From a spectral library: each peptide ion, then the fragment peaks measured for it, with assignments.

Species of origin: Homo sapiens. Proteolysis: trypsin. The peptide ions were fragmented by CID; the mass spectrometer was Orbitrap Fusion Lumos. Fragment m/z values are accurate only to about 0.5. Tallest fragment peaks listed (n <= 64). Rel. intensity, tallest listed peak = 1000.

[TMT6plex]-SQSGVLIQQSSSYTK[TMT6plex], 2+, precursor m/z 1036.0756
376.28 [223] [y1]
445.23 [159] [b2]
477.25 [221] [y2]
478.34 [89] [y2 M+1]
532.25 [189] [b3]
589.28 [425] [b4]
590.28 [139] [b4 M+1]
640.30 [217] [y3]
641.39 [111] [y3 M+1]
660.39 [331] [a5]
661.32 [150]
688.38 [750] [b5]
689.36 [426] [b5 M+1]
727.38 [221] [y4]
728.43 [106] [y4 M+1]
801.46 [984] [b6]
802.49 [614] [b6 M+1]
814.46 [286] [y5]
815.47 [215]
901.52 [427] [y6]
902.63 [423]
914.54 [799] [b7]
915.66 [840]
957.90 [141]
1005.80 [111]
1011.36 [134]
1012.52 [417] [y7-NH3]
1013.49 [328] [y7-NH3 M+1]
1014.73 [139]
1018.99 [524]
1021.65 [94]
1027.85 [452]
1042.64 [99] [b8]
1043.74 [116]
1139.52 [114] [y8-H2O]
1140.54 [272] [y8-NH3]
1141.61 [309]
1157.58 [650] [y8]
1158.76 [1000]
1170.67 [196] [b9]
1171.65 [257]
1257.67 [89] [b10]
1258.77 [171]
1270.65 [354] [y9]
1271.66 [618]
1272.63 [143]
1345.75 [99]
1383.74 [332] [y10]
1384.74 [760]
1385.89 [163]
1432.82 [107]
1539.82 [111] [y12]
1540.81 [260]
1577.80 [117] [b13-NH3]
1595.74 [134]
1627.91 [255]
1696.81 [247]
1755.88 [112]
1843.00 [161]
1897.01 [106]
1914.03 [171]
1915.04 [917]
1916.31 [202]
1918.06 [162]
Chance of being right: 99%